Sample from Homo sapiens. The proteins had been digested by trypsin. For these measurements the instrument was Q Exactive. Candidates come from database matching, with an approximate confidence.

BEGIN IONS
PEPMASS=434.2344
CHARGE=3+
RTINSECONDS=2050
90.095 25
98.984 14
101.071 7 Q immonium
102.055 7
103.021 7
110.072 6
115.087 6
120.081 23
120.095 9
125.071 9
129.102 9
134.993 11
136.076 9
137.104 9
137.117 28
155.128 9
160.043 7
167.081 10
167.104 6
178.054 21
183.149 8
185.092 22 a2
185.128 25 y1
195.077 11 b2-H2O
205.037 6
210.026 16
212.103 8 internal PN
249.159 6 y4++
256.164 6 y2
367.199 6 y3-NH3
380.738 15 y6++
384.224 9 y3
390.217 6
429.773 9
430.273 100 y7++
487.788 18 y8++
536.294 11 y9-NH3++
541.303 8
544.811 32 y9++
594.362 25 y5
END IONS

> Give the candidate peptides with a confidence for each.
DPNDVR(+10)PIQAR(+10) 99%

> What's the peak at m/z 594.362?
mz=594.362; ion=y5; description=the last 5 residues (PIQAR), charge 1+